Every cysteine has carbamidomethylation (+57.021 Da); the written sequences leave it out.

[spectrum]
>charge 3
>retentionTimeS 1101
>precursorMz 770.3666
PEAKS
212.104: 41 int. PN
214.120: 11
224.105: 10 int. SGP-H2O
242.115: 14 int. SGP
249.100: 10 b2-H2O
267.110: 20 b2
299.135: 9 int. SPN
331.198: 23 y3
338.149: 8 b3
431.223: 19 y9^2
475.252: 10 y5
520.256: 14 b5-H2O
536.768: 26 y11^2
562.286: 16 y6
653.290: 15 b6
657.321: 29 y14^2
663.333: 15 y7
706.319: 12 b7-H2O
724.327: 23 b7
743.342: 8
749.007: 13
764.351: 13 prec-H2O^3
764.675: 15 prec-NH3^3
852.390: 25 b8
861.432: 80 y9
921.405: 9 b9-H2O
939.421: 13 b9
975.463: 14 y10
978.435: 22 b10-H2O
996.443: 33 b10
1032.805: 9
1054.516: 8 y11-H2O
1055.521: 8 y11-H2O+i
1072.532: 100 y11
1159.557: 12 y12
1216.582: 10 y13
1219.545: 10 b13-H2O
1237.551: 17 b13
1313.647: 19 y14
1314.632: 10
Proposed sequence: EHASIDAQSGPGSPNPTTSGSPSK
Estimated confidence: secure
Alternatives: none found
Modifications: none; Precursor error: +9.2 ppm; Protein match: NAD-dependent protein deacetylase sirtuin-2 (SIRT2, A0A9L0S242); Protein's organism: Equus caballus

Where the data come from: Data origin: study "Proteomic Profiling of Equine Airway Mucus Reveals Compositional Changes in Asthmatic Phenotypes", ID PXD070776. The sample was prepared from Equus caballus. Conditions of this sample: material: airway mucus from bronchoalveolar lavage fluid; extract: Alcian Blue precipitated mucus pellet, FASP tryptic digest. Digestion of the proteins employed trypsin. Instrument: Q Exactive HF; fragmentation: HCD.